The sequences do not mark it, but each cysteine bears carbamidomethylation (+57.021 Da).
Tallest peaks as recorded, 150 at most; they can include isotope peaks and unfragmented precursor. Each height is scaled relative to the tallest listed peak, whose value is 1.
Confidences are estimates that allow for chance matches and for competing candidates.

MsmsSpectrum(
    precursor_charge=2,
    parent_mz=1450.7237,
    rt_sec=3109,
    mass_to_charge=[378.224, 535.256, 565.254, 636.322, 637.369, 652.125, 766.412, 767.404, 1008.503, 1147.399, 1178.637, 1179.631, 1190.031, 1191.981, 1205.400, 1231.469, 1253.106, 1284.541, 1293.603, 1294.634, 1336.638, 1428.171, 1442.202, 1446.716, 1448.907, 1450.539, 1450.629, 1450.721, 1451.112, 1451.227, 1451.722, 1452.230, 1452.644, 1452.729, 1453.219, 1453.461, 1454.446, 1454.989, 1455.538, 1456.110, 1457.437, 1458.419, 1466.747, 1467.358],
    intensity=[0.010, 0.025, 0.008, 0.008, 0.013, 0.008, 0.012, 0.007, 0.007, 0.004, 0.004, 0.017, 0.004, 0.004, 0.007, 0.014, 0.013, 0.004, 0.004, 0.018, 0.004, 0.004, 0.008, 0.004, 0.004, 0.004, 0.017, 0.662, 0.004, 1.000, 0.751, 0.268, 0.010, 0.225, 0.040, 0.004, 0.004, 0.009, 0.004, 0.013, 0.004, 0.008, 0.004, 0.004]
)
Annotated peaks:
637.37 y5
766.41 y6
1008.50 y8
1178.64 y10
1336.64 b13
1442.20 precursor-17^2
1450.72 precursor^2
1451.23 precursor^2 M+1
1451.72 precursor^2 M+2
1452.23 precursor^2 M+3
Ranked matches:
- VPSSYGAGELLDFSLADAVNQEFLTTR - 60%

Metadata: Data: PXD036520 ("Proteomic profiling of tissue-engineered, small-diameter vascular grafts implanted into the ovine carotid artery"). Taxon: Ovis aries. Proteolytic enzyme: trypsin. These spectra were measured on timsTOF Pro.